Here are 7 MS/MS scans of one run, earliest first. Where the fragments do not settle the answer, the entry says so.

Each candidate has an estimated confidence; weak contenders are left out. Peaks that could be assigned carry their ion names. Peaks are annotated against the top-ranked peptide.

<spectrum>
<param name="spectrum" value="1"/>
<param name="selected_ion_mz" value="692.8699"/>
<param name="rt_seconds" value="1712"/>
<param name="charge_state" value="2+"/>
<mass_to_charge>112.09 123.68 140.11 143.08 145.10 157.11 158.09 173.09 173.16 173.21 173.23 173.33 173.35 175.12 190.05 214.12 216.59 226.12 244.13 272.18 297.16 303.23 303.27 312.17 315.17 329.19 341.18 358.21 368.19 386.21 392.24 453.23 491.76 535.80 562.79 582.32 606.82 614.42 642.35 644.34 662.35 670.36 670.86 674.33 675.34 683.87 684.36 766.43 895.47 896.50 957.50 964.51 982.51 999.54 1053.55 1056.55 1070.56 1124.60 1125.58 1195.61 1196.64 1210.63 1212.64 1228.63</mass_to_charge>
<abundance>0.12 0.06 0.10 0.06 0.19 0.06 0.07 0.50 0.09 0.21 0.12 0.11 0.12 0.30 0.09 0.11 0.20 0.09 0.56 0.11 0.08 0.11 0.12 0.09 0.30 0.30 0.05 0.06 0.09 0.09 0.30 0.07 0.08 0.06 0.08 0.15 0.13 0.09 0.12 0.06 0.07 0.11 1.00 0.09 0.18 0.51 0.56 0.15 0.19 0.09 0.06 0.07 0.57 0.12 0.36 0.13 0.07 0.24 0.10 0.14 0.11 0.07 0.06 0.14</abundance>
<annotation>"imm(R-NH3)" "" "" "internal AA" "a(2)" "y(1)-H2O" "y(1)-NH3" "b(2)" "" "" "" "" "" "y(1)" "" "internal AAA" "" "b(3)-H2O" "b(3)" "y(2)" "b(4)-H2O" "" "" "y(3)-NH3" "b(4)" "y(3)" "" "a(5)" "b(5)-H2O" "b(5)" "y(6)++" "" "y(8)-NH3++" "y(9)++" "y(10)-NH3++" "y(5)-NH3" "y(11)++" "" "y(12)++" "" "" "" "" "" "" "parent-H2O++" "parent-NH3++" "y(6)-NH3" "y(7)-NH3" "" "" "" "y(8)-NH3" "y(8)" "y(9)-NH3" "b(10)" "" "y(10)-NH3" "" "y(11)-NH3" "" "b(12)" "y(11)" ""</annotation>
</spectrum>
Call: TAAAASEK(prop)NRGPR
Confidence: 90%
Competing matches: none
Chemical formula: C56H97N21O20
Calculated monoisotopic mass: 1383.7219 Da
Intensity explained: 66%
Protein match: Leydig cell tumor 10 kDa protein homolog (C19orf53, Q9UNZ5)
Protein positions: 18-30

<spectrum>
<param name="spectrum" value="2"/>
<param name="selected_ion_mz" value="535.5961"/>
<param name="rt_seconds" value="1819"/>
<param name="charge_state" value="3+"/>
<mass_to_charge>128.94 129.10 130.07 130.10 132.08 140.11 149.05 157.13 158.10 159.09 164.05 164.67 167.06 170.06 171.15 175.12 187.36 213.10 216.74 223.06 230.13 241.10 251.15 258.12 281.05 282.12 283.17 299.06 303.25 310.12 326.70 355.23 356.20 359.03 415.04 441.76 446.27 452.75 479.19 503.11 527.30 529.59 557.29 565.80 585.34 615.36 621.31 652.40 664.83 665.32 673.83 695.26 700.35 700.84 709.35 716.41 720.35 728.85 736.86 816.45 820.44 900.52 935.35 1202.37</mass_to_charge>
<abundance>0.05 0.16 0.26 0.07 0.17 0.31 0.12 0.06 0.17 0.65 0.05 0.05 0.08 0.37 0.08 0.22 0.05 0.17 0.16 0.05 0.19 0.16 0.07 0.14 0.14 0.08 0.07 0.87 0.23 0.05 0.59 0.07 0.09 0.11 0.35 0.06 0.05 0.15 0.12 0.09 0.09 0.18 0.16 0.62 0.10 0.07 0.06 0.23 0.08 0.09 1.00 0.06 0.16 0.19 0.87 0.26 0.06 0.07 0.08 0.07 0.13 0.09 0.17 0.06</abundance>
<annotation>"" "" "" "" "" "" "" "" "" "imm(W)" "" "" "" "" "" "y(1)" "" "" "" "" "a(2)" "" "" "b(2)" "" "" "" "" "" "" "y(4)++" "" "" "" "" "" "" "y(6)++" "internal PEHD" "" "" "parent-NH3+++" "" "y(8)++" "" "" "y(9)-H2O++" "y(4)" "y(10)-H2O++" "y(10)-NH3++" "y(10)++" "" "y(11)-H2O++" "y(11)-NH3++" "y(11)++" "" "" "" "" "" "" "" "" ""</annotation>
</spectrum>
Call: WASEPEHDHRK(prop)R as its M+1 isotope
Confidence: 90%
Competing matches: none
Chemical formula: C69H102N24O21
Calculated monoisotopic mass: 1602.7651 Da
Intensity explained: 46%
Protein match: Cytochrome c1, heme protein, mitochondrial (CYC1, P08574)
Protein positions: 276-287

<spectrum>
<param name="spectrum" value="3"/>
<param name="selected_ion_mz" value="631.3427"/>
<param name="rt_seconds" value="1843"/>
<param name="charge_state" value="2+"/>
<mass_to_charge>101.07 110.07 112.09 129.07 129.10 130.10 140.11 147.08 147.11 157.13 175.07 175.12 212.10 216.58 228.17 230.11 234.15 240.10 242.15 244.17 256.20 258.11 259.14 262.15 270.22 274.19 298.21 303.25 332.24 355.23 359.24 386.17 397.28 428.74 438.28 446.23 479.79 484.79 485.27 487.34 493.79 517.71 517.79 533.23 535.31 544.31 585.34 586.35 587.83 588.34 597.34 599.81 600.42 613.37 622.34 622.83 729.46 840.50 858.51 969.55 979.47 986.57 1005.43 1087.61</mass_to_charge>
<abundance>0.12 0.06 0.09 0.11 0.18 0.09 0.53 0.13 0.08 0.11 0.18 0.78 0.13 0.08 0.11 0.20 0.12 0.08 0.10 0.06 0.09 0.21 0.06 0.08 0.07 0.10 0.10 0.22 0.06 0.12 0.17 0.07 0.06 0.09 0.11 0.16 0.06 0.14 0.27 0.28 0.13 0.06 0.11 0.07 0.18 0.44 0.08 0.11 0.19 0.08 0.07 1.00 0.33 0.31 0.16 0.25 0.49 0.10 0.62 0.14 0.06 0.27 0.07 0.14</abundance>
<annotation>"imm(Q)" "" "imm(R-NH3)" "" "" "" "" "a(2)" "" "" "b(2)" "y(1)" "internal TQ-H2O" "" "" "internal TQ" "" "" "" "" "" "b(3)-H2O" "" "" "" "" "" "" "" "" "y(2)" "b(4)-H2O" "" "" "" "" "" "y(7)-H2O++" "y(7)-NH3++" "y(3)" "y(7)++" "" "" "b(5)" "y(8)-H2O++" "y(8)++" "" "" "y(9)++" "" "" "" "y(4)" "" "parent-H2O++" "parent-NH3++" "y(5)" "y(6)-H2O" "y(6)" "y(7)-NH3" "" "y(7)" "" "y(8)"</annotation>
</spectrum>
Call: SSTQEEIKK(prop)R
Confidence: 85%
Competing matches: none
Chemical formula: C52H92N16O20
Calculated monoisotopic mass: 1260.6674 Da
Intensity explained: 55%
Protein match: Cofilin-2 (CFL2, Q9Y281)
Protein positions: 23-32

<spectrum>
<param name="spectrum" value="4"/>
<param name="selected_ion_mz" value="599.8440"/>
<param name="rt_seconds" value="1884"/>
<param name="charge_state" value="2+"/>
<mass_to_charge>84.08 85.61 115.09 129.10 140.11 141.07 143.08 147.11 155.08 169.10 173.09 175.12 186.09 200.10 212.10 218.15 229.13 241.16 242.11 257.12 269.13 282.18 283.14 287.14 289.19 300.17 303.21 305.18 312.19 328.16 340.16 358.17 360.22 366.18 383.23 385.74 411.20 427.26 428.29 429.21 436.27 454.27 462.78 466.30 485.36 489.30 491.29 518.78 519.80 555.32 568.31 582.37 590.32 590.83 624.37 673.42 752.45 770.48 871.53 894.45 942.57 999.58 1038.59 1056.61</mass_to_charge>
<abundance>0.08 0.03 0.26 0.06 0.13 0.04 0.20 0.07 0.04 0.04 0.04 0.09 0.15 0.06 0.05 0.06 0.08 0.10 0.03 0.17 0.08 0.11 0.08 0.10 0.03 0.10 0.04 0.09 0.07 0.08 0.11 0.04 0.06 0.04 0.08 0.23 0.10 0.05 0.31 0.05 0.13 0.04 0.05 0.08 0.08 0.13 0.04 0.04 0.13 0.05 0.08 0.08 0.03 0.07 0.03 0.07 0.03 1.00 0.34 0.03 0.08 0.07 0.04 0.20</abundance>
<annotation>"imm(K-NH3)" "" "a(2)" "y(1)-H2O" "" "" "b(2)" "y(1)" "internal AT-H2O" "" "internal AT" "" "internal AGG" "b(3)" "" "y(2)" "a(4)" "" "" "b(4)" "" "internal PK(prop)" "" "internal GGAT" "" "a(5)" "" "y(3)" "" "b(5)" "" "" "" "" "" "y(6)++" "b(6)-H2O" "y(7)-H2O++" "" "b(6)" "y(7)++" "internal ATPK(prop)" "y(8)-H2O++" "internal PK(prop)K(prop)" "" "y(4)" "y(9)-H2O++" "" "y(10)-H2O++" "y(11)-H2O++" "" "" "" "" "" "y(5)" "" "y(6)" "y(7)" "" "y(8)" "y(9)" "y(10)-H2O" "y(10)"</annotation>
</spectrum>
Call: AAGGATPK(prop)K(prop)SAK
Confidence: 90%
Competing matches: none
Chemical formula: C52H91N15O17
Calculated monoisotopic mass: 1197.6717 Da
Intensity explained: 71%
Protein match: Histone H1.2 (H1-2, P16403)
Protein positions: 141-152

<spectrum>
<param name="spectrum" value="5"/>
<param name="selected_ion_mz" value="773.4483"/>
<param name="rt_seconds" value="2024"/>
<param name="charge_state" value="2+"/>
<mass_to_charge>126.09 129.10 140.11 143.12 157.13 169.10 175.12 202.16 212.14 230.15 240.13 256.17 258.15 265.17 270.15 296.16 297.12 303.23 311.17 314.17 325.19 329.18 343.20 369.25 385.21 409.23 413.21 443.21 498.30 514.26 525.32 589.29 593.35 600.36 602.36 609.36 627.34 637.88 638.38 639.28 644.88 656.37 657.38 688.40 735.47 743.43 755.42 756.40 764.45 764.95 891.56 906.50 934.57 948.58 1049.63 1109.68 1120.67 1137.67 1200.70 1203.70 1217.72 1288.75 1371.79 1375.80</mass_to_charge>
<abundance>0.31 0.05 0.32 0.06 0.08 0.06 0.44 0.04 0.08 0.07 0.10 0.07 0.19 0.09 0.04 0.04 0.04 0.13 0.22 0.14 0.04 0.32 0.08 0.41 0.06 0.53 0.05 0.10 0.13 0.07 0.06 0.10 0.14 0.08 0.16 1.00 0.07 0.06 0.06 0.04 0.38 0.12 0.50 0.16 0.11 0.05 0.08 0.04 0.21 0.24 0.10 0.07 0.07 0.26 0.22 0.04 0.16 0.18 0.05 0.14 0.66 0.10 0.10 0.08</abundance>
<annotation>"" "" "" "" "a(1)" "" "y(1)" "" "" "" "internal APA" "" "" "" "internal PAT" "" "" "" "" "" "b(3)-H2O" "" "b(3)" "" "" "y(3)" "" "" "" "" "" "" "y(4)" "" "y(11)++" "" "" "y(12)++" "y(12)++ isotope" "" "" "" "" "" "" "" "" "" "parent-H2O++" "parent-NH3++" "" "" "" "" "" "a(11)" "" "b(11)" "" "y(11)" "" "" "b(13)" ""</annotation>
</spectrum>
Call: K(prop)SAPATGGVKK(prop)PHR
Confidence: 40%
Competing matches: none

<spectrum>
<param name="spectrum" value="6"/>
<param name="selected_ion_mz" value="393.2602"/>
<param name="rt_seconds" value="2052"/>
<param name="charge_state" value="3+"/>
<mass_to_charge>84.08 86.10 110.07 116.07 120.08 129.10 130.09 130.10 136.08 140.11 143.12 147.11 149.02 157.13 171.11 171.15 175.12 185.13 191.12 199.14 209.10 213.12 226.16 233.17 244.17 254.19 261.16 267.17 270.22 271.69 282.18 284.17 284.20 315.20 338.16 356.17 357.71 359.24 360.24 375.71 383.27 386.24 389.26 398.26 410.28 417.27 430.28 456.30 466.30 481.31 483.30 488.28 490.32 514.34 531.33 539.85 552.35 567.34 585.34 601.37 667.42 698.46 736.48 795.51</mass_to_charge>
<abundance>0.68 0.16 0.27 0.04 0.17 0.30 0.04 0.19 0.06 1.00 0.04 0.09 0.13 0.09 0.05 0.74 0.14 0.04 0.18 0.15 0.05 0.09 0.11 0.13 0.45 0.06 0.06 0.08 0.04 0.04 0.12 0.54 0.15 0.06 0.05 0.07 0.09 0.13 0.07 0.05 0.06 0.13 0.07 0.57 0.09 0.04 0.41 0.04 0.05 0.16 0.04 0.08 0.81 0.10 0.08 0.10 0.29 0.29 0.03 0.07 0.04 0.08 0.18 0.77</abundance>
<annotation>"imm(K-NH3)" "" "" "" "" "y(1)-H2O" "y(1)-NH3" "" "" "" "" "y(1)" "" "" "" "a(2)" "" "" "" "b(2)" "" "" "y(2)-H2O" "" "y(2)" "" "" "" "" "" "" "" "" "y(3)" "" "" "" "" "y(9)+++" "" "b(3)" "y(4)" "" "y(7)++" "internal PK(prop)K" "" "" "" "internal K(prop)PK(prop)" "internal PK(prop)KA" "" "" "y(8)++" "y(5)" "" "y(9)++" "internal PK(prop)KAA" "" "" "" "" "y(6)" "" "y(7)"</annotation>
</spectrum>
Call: VVK(prop)PK(prop)KAAPK
Confidence: 85%
Competing matches: none
Chemical formula: C56H100N14O13
Calculated monoisotopic mass: 1176.7594 Da
Intensity explained: 51%
Protein match: Histone H1.2 (H1-2, P16403)
Protein positions: 202-211

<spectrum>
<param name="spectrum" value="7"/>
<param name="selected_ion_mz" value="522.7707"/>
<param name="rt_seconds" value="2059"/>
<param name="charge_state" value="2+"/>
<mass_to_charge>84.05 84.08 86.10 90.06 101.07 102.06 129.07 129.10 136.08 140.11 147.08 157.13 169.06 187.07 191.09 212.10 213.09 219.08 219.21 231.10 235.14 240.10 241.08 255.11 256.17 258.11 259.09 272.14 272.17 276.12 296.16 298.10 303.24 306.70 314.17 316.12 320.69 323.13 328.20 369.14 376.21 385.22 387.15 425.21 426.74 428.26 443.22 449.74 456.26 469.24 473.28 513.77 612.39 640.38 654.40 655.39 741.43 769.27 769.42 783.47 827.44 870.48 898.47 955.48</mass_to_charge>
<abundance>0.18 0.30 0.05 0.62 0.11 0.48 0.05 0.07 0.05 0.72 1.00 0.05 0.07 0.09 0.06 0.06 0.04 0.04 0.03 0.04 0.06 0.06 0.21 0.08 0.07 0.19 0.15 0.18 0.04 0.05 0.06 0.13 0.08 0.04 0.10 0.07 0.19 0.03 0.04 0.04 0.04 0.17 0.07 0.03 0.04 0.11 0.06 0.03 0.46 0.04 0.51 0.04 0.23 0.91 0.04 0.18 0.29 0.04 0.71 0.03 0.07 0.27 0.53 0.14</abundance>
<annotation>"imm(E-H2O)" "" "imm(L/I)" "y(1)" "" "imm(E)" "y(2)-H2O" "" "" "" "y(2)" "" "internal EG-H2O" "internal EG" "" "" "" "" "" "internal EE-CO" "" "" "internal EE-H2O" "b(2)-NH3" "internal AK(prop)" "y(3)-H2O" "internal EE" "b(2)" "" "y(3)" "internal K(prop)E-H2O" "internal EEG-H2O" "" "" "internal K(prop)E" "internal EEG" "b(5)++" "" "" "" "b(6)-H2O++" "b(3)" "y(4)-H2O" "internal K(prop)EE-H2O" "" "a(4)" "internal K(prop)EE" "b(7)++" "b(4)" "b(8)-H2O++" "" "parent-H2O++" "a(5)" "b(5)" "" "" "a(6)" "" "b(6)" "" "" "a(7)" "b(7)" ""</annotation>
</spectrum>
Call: DRIAK(prop)EEGA
Confidence: 90%
Competing matches: none
Chemical formula: C43H73N13O17
Calculated monoisotopic mass: 1043.5247 Da
Intensity explained: 73%
Protein match: Large ribosomal subunit protein uL3 (RPL3, P39023)
Protein positions: 395-403

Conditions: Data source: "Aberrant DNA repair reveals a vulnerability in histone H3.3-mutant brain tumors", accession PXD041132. Organism: Homo sapiens. Sample details: strain: U2OS; material: cells (histone gel bands from total extract). Proteolysis: trypsin. The instrument in this experiment was Q Exactive HF; ions were fragmented by HCD.